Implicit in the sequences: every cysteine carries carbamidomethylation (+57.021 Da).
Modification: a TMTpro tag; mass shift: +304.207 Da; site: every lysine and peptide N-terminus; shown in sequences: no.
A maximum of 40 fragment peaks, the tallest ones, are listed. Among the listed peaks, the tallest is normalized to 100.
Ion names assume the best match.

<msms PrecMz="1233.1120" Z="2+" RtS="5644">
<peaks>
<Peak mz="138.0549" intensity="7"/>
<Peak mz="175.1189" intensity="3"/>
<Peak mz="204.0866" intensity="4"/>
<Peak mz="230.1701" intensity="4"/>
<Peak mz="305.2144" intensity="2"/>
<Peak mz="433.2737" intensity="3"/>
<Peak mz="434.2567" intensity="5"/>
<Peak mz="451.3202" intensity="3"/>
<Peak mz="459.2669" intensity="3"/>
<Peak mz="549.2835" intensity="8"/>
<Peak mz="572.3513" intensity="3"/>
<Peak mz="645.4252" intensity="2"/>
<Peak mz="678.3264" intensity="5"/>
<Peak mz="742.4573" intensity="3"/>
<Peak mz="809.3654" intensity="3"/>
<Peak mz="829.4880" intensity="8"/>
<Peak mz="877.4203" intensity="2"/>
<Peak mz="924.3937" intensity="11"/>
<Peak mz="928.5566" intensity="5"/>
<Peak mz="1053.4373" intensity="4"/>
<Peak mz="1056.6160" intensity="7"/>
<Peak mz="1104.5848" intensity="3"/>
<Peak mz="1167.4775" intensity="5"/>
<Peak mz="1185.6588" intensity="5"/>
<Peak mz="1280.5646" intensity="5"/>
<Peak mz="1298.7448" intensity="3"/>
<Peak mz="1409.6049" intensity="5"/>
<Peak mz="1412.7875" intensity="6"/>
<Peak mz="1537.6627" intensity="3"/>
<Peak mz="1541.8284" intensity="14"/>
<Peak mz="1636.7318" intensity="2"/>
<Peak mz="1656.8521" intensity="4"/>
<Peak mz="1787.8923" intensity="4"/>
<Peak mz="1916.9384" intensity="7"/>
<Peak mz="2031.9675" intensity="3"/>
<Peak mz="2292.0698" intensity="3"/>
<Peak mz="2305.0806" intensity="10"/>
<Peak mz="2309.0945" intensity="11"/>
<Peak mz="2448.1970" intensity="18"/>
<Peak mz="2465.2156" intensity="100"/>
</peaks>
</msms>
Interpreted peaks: y1+ (175.1189) | intact tag (305.2144) | b1+ (434.2567) | y4+ (459.2669) | b2+ (549.2835) | y5+ (572.3513) | b3+ (678.3264) | y7+ (742.4573) | b4+ (809.3654) | y8+ (829.4880) | b5+ (924.3937) | y9+ (928.5566) | b6+ (1053.4373) | y10+ (1056.6160) | b7+ (1167.4775) | y11+ (1185.6588) | b8+ (1280.5646) | y12+ (1298.7448) | b9+ (1409.6049) | y13+ (1412.7875) | b10+ (1537.6627) | y14+ (1541.8284) | b11+ (1636.7318) | y15+ (1656.8521) | y16+ (1787.8923) | y17+ (1916.9384) | y18+ (2031.9675) | p+ (2465.2156)
Leading candidate: EN(deam)EMDENLEQVSGIIGNLR, near certain
Modifications: deamidation on N2
Molecular formula: C96[13C]7H170N26[15N]2O39S
Calculated monoisotopic mass: 2464.2076 Da
Error: +0.7 ppm
Matched intensity: 77%
Bond coverage: 15 of 18
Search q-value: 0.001
From protein: Synaptosomal-associated protein 25 (Snap25, P60881)
Measured neutral mass: 2464.209 Da
Order not fixed by the main ion series: G13-I14, G16-L18

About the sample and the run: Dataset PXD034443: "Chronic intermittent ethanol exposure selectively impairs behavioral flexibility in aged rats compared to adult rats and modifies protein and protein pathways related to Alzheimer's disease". Biological source: Rattus norvegicus. Sample conditions: material: hippocampus; time: young adult (8 weeks old at start); tmt mix: ethanol gavage and water gavage rats; fraction: 13. Proteins were digested with trypsin. Instrument: Q Exactive HF.